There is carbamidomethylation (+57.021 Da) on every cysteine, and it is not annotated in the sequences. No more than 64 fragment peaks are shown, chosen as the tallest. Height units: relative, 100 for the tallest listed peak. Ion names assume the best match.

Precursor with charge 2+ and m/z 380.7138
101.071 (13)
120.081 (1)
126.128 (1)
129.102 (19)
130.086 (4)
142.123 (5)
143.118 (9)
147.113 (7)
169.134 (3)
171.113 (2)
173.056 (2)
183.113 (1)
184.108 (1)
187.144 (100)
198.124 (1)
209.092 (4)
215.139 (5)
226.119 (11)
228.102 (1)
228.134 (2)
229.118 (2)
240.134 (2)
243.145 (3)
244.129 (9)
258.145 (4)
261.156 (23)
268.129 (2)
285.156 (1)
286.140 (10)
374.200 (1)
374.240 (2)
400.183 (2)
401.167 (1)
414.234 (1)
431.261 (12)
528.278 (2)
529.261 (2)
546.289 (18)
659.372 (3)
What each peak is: a2+ (187.144), y2+ (261.156), y1-H2O+ (129.102), y5+ (546.289), y4+ (431.261), int LDG (286.140), int GL-CO (143.118), y2-NH3+ (244.129), y1+ (147.113), b2+ (215.139), y1-NH3+ (130.086), y2-H2O+ (243.145), y6+ (659.372), y3+ (374.240), y5-NH3+ (529.261), int LN (228.134), int GL (171.113), int LD (229.118), int DG (173.056), y5-H2O+ (528.278), int DGLN (400.183), int GLN (285.156), y4-NH3+ (414.234)
Leading candidate: TLDGLNK (almost certain)
Modifications: none; Monoisotopic mass: 759.4127 Da; Precursor mass error: +0.5 ppm; Share of listed intensity explained: 82%; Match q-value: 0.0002; Neutral mass: 759.413 Da

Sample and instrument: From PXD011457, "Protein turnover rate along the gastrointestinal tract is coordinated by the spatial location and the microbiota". Sample origin: Mus musculus. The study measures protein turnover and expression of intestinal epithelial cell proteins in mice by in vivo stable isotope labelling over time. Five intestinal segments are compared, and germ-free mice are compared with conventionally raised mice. Digested with trypsin. Method used for fragmentation: HCD.